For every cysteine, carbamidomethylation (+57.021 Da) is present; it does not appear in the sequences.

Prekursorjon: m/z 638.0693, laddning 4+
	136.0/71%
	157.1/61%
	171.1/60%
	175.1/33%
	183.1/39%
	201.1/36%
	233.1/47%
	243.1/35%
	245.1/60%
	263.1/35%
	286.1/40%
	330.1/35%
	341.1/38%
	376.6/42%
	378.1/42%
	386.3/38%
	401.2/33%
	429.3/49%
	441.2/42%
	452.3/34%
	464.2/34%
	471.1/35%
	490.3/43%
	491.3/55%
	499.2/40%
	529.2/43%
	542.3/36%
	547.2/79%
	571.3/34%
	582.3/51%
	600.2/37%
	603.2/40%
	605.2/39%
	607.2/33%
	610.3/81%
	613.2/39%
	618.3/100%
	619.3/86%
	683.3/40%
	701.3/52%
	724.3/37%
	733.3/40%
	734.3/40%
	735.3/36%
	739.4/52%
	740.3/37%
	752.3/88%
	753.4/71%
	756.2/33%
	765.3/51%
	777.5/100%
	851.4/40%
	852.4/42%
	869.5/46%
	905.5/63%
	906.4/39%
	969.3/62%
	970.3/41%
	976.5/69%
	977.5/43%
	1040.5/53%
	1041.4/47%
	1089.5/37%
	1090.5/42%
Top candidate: IPTADNASVVADEILAGFM[Oxidation]AGSIDR
Certainty: 90%
PTMs: oxidation on M19
Calculated mass: 2548.2479 Da
Explained intensity: 20%
Backbone bonds with an ion: 8 of 24
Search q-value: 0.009
Species: Trichodesmium erythraeum
Precursor neutral mass: 2548.248 Da
Order not shown by the fragments: I1-A7, S8-V9, V10-L15, A16-F18, S22-D24
What each peak is: 175.1 is y1; 490.3 is y4; 547.2 is y5; 618.3 is y6; 765.3 is y7; 1040.5 is y10; 683.3 is b7; 869.5 is b9; 157.1 is y1-H2O; 183.1 is a2; 969.3 is y9 or y19(2+)

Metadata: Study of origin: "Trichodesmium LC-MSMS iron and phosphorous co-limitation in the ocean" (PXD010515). The biological material was derived from Trichodesmium erythraeum IMS101. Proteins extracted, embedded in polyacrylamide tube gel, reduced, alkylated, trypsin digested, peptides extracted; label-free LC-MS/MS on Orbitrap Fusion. Sample details: strain: IMS101. Enzymatic digestion was performed using trypsin. Measurements were performed with Orbitrap Fusion as the instrument. Low-resolution MS/MS; allow 0.5 m/z on fragment masses.